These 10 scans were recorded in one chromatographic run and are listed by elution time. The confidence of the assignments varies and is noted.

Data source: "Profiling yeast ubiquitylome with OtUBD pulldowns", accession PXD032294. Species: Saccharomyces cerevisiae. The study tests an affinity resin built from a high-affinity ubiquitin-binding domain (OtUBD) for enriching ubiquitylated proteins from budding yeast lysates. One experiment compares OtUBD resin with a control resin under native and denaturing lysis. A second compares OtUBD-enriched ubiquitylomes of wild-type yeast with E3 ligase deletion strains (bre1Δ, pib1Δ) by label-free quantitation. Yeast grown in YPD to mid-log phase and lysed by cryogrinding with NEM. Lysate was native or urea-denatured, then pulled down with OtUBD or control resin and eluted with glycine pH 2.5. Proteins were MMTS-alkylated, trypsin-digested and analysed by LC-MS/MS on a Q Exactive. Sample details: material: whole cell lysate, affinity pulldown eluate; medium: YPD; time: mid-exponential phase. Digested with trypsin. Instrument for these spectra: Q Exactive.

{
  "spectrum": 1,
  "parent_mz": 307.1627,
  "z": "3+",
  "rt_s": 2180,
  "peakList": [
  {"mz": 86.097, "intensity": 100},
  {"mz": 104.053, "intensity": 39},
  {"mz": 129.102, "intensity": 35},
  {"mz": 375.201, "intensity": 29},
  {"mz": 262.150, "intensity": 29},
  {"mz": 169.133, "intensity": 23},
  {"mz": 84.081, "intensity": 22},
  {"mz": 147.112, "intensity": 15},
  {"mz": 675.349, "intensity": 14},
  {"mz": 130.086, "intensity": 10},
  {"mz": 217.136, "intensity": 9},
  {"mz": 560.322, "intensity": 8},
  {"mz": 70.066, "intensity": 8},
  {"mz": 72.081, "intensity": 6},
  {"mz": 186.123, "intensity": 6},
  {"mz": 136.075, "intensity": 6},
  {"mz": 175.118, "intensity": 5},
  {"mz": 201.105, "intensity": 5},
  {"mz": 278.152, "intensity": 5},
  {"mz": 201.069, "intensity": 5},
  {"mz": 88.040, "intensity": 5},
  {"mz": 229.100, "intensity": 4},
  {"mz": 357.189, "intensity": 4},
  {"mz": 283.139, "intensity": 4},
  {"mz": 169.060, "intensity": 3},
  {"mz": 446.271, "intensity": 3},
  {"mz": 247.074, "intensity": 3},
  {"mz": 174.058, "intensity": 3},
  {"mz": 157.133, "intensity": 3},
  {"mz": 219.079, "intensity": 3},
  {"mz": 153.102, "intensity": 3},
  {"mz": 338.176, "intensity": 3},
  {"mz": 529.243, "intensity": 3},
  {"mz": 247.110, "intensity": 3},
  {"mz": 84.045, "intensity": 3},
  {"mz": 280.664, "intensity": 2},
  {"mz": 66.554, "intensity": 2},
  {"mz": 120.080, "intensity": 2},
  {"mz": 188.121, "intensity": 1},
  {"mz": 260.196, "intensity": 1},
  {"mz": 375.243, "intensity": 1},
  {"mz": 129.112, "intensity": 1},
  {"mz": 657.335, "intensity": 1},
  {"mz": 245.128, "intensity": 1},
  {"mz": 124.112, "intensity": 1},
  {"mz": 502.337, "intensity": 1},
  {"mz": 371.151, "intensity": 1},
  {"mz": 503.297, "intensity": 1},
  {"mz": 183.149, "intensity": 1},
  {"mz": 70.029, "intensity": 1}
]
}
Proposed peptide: KDDNWLK as its M+1 isotope
Conf.: 98%
Interpreted peaks: 147.112 y1 | 260.196 y2 | 446.271 y3 | 560.322 y4 | 280.664 y4^2 | 675.349 y5 | 338.176 y5^2 | 129.102 y1-H2O | 130.086 y1-NH3 | 657.335 y5-H2O | 529.243 internal DNWL | 84.081 immonium K-NH3 | 86.097 immonium L/I | 88.040 immonium D

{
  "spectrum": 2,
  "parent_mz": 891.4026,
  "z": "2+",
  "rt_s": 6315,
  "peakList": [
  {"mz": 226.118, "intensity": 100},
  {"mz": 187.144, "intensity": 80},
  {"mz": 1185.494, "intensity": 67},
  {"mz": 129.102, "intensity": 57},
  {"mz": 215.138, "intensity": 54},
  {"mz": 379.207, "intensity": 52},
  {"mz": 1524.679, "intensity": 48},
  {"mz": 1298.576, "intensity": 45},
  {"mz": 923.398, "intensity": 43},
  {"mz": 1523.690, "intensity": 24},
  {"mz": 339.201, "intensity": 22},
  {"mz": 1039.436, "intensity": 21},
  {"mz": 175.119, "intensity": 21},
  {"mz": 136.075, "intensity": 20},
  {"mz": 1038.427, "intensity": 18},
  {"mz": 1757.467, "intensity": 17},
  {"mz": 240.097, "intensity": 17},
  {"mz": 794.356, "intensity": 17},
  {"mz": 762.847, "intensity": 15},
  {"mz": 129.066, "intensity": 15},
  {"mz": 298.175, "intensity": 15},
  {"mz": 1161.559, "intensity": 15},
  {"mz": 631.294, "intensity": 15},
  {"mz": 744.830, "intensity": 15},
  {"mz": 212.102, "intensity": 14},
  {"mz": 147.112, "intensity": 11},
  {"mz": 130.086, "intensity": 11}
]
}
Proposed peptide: EQPQLFDEYHDGFR as its M+1 isotope
Conf.: 98%
Interpreted peaks: 175.119 y1 | 379.207 y3 | 631.294 y5 | 794.356 y6 | 923.398 y7 | 1038.427 y8 | 1185.494 y9 | 1298.576 y10 | 1523.690 y12 | 240.097 b2-H2O | 339.201 internal PQL | 136.075 immonium Y | 1039.436 y8 isotope

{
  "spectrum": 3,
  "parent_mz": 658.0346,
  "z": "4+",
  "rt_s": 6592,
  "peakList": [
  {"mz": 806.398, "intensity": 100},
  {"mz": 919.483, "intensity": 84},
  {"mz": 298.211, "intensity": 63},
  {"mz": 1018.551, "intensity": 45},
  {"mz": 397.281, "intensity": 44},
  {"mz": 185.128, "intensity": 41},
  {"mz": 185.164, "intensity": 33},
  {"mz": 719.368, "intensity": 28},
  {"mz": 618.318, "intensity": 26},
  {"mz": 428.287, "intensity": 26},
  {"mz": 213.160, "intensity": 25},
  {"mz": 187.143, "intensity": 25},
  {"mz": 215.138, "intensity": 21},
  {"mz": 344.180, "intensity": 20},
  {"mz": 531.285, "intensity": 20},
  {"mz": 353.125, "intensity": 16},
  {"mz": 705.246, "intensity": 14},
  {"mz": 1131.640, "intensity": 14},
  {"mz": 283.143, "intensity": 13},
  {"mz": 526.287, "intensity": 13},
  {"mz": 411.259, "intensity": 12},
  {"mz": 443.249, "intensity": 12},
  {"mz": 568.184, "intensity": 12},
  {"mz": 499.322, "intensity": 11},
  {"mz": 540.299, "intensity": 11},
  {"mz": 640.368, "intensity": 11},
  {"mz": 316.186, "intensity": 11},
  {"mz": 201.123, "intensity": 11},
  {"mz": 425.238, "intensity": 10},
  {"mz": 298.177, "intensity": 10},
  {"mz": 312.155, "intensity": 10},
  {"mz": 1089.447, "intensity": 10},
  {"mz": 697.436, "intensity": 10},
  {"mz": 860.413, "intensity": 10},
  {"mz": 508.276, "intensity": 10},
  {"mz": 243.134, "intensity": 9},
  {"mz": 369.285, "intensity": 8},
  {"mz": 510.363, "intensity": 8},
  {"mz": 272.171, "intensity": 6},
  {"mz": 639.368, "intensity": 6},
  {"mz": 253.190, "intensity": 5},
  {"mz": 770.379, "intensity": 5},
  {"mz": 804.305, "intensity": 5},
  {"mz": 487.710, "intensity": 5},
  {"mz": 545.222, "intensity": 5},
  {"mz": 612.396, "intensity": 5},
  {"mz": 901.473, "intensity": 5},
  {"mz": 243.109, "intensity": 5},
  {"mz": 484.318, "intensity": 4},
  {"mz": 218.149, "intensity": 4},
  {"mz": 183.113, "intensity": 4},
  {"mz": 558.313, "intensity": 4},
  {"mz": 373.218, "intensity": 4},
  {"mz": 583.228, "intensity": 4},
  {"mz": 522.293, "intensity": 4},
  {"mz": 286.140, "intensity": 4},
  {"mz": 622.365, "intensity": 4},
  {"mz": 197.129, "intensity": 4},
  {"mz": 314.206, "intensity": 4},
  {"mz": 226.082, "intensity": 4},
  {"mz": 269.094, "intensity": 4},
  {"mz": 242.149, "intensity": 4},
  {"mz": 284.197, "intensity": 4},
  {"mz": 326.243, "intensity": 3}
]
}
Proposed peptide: YFHSDRDDEYVLN(deam)GIVHEC(mmts)DR
Conf.: 65%
Other contenders: another sequence or form [35%]
Interpreted peaks: 568.184 y4 | 705.246 y5 | 353.125 y5^2 | 804.305 y6 | 487.710 y8^2 | 1089.447 y9 | 545.222 y9^2 | 583.228 b9^2 | 283.143 a2

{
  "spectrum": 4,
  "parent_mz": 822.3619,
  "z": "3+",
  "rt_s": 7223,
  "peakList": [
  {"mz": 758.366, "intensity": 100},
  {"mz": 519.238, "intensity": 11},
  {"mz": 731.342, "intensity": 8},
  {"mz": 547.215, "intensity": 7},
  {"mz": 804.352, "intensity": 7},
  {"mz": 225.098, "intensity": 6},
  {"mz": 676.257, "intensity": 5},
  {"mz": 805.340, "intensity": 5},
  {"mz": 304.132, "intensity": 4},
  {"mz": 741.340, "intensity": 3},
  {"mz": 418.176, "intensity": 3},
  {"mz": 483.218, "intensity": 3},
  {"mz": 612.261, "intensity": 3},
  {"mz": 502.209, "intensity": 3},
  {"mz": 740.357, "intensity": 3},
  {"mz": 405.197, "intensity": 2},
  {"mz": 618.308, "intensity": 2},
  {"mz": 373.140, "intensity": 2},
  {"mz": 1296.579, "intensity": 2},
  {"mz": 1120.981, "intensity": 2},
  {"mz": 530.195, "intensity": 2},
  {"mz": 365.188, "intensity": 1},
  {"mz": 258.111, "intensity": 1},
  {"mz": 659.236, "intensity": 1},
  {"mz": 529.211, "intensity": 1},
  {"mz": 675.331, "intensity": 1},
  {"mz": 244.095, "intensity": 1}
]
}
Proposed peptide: SHTC(mmts)FNRVDLPQYVDYDSMK as its M+1 isotope
Conf.: 45%
Other contenders: another sequence or form [55%]
Interpreted peaks: 365.188 y3 | 225.098 b2 | 804.352 b13^2 | 502.209 y8-NH3^2

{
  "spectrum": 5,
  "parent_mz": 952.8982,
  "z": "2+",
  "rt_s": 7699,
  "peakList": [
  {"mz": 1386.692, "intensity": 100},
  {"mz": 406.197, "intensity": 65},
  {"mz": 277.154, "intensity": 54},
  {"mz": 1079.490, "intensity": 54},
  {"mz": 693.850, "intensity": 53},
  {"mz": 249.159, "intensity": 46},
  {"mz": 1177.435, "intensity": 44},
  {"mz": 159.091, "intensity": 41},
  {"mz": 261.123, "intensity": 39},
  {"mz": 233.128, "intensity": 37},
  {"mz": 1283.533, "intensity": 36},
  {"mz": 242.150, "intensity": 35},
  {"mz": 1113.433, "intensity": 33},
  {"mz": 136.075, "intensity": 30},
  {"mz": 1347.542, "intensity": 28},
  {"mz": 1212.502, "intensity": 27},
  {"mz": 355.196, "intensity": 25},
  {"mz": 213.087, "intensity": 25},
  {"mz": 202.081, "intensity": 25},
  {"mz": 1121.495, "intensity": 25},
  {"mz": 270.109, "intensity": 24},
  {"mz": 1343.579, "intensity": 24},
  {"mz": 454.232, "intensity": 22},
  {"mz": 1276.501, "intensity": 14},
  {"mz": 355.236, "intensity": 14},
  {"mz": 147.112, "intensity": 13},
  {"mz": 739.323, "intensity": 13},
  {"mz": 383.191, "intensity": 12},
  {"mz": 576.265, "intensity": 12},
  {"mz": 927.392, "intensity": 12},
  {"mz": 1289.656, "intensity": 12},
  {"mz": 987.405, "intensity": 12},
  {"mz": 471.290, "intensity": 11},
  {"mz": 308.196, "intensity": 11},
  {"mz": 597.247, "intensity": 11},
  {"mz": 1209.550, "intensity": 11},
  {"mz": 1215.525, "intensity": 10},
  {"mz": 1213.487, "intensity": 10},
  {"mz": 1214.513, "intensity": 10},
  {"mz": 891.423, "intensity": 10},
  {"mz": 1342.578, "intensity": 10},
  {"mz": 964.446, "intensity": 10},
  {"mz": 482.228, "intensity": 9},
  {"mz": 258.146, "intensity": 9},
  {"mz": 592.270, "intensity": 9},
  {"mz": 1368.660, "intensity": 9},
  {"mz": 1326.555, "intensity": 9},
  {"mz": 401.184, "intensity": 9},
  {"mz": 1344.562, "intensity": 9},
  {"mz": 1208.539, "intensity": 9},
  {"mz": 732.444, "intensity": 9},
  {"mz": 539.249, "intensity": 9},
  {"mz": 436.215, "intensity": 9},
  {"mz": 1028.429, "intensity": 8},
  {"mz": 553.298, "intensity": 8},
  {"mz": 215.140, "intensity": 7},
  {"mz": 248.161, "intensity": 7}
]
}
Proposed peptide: SSPDGLAVC(mmts)TGSWDSTM(ox)K as its M+1 isotope
Conf.: 90%
Interpreted peaks: 147.112 y1 | 482.228 y4 | 597.247 y5 | 927.392 y8 | 1028.429 y9 | 1177.435 y10 | 1276.501 y11 | 1347.542 y12 | 1113.433 y10-CH4SO | 1212.502 y11-CH4SO | 1283.533 y12-CH4SO | 539.249 b6-H2O | 159.091 immonium W

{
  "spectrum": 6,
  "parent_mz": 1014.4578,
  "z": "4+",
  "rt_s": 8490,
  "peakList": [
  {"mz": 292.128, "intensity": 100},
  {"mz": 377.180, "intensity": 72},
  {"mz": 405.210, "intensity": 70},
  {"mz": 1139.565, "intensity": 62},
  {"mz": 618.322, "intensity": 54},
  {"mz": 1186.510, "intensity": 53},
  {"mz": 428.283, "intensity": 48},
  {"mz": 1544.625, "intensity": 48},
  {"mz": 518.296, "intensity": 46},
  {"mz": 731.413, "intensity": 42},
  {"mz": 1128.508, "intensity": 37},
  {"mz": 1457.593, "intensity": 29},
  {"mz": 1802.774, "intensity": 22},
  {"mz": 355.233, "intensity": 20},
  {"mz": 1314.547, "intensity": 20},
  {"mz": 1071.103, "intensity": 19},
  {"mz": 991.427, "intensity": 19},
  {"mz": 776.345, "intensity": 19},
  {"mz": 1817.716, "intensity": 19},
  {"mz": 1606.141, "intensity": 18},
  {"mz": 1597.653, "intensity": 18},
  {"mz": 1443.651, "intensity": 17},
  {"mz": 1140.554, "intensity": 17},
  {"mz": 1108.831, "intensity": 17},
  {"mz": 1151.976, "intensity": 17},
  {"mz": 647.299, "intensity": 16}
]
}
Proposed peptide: unidentified

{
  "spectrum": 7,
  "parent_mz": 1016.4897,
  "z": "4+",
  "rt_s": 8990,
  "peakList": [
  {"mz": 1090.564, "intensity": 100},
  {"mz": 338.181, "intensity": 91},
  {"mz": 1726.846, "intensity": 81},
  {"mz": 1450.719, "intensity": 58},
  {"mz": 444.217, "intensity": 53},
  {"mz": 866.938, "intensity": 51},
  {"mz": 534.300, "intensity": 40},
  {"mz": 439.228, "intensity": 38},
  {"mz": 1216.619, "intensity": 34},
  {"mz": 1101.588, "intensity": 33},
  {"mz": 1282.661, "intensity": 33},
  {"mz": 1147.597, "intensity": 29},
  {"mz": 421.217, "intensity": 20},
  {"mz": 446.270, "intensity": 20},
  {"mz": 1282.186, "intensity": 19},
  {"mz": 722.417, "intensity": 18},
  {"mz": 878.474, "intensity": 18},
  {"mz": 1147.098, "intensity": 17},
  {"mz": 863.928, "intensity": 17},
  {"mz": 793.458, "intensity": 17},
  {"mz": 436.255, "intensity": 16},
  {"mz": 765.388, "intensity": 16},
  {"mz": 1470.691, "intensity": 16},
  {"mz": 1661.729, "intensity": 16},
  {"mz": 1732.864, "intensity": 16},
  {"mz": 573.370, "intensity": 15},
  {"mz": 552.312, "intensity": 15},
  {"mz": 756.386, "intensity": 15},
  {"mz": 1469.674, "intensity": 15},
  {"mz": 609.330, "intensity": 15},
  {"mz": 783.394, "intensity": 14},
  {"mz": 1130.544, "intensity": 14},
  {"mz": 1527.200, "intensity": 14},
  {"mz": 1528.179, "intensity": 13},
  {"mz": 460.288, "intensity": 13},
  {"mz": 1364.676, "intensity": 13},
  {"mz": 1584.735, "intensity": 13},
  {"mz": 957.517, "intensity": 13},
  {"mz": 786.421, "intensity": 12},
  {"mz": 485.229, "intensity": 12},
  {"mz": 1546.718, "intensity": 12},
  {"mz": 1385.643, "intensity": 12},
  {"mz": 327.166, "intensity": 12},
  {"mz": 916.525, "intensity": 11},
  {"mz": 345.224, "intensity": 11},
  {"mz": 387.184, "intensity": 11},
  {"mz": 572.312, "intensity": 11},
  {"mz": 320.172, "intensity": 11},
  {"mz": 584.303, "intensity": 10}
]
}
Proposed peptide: SHITLGSSILDGLDDEDDEHN(deam)QVLNKDADDNLITAIR
Conf.: 30%
Other contenders: SHITLGSSILDGLDDEDDEHNQ(deam)VLNKDADDNLITAIR [5%]; another sequence or form [65%]
Same sequence; the site is what is uncertain.
Interpreted peaks (first sequence): 460.288 y4 | 573.370 y5 | 1101.588 y10 | 1216.619 y11 | 786.421 y14^2 | 338.181 b3 | 439.228 b4 | 552.312 b5 | 609.330 b6 | 783.394 b8 | 320.172 b3-H2O | 421.217 b4-H2O | 534.300 b5-H2O | 765.388 b8-H2O | 878.474 b9-H2O

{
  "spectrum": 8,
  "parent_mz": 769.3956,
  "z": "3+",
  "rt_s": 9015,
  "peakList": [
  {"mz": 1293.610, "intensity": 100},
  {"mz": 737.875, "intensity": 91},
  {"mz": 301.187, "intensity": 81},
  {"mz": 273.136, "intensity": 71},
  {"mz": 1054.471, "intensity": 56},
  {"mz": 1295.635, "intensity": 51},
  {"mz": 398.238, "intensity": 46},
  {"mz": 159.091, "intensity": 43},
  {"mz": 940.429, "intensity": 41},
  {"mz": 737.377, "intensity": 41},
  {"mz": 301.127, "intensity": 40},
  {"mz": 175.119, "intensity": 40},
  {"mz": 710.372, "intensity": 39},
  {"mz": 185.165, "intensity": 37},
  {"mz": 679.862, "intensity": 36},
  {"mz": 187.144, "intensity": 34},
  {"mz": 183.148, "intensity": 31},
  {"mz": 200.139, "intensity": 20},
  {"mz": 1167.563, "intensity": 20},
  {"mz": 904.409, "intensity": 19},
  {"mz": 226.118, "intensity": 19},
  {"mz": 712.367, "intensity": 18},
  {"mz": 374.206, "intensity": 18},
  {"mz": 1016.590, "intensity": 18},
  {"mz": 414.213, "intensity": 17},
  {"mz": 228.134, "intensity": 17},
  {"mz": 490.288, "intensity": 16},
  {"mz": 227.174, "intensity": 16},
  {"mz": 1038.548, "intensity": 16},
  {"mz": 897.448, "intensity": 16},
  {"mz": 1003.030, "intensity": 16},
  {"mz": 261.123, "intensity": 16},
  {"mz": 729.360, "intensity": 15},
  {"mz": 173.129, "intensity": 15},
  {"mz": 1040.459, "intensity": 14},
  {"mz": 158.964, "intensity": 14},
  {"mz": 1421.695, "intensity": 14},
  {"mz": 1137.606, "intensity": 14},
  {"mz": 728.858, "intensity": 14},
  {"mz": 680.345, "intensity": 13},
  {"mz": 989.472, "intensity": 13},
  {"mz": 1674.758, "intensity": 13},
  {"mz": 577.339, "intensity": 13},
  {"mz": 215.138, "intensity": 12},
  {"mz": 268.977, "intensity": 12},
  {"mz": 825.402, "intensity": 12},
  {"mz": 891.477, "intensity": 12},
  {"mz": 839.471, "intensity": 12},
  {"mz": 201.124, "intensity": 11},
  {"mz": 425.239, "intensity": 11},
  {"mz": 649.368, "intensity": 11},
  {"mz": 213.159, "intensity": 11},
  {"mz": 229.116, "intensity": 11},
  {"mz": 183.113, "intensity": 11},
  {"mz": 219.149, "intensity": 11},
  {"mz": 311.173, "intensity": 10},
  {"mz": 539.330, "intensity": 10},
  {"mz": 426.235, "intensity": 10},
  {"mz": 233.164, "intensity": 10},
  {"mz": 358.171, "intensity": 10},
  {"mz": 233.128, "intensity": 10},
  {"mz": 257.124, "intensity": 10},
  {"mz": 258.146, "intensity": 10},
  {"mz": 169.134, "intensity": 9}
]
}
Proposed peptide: NWLTANALKPYHSWVYWR as its M+1 isotope
Conf.: 55%
Other contenders: another sequence or form [45%]
Interpreted peaks: 175.119 y1 | 1293.610 y9 | 1421.695 y10 | 1003.030 y16^2 | 301.127 b2 | 414.213 b3 | 891.477 b15^2 | 273.136 a2 | 257.124 internal ANA | 358.171 internal TANA | 159.091 immonium W

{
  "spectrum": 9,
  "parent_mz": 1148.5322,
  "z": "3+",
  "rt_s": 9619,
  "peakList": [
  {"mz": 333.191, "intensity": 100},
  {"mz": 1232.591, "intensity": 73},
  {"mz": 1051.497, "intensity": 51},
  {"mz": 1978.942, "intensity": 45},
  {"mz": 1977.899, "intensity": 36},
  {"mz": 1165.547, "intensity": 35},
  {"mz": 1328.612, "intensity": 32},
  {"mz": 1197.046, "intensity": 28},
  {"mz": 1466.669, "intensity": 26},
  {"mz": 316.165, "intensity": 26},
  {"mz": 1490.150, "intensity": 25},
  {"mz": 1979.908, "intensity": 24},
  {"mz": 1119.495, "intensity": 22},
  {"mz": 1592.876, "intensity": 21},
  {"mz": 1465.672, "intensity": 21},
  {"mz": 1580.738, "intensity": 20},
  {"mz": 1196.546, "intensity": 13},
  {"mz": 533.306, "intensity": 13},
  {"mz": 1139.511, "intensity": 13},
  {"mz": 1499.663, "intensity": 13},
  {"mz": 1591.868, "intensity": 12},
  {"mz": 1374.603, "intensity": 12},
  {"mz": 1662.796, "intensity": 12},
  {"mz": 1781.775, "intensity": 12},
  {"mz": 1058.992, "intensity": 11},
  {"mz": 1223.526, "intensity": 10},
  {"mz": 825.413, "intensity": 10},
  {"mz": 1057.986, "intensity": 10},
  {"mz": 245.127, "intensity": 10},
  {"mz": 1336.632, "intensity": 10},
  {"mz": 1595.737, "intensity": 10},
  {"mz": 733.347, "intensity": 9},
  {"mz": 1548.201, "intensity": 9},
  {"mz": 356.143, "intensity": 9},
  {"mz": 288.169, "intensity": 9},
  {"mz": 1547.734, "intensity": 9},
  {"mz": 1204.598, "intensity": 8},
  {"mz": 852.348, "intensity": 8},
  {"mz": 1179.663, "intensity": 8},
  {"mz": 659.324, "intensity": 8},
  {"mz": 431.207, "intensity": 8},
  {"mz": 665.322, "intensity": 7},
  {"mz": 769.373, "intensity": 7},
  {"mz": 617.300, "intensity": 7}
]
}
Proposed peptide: YSNDDTRPVALPWFWEHYNPEEYSIWK as its M+1 isotope
Conf.: 90%
Interpreted peaks: 333.191 y2 | 533.306 y4 | 825.413 y6 | 1051.497 y8 | 1165.547 y9 | 1328.612 y10 | 1465.672 y11 | 733.347 y11^2 | 852.348 b7 | 1119.495 b10 | 1232.591 b11 | 665.322 b12^2 | 1662.796 b14 | 1977.899 b16 | 1057.986 b17^2 | 1139.511 b18^2 | 1196.546 b19^2 | 316.165 y2-NH3 | 1490.150 b24-H2O^2 | 1204.598 a11 | 356.143 internal PEE | 431.207 internal PWF | 1197.046 b19^2 isotope | 1466.669 y11 isotope

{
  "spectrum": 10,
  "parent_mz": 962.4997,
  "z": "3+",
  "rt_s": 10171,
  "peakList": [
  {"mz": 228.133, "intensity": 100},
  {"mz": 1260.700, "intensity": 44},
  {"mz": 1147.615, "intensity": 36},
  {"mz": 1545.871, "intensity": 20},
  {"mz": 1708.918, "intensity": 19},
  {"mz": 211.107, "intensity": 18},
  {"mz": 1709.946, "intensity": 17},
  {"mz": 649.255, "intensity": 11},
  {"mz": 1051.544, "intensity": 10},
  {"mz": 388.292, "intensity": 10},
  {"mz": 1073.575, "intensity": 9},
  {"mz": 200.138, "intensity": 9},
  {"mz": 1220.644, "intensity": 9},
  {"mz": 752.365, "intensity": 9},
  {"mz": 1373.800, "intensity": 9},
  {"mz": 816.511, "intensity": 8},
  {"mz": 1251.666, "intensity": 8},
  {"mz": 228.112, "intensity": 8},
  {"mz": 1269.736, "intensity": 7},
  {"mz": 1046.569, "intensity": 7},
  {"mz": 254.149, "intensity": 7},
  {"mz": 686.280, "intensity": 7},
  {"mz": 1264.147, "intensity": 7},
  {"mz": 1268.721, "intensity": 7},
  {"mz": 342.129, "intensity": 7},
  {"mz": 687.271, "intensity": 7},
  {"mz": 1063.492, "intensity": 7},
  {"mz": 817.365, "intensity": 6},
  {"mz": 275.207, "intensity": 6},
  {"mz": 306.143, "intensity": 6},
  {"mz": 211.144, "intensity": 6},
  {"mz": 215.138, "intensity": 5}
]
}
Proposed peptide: LNMPDEFNTLYTAIITDDLDTVLKK as its M+2 isotope
Conf.: 90%
Interpreted peaks: 275.207 y2 | 388.292 y3 | 816.511 y7 | 1046.569 y9 | 1147.615 y10 | 1260.700 y11 | 1545.871 y14 | 1708.918 y15 | 228.133 b2 | 211.107 b2-NH3 | 200.138 a2 | 215.138 internal TL | 342.129 internal PDE